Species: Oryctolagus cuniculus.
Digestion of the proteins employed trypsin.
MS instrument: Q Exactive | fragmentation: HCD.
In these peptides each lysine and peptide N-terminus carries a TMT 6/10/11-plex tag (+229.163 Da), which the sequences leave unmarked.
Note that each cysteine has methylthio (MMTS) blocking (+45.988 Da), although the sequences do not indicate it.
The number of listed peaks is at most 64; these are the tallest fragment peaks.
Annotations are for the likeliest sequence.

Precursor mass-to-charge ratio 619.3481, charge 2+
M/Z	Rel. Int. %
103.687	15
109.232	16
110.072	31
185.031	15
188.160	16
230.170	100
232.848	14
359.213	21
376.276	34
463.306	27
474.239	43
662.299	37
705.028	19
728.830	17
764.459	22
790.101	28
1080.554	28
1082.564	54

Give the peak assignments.
y1+ +K = 376.276; y2+ +S = 463.306; y5+ +GML = 764.459; b1+ +E = 359.213; b2+ +D = 474.239; b4+ +GM = 662.299; cleaved tag = 230.170

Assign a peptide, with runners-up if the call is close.
EDGMLSK
Conf.: 98%
Not ruled out: none close

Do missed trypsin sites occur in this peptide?
The peptide contains none.

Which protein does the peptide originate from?
Complement C3 alpha chain (C3, P12247), residues 561 to 567 (other genes whose proteins hold it: 2).

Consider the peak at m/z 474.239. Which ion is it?
m/z 474.239 is assigned as b2+, that is, the first 2 residues (ED), charge 1+.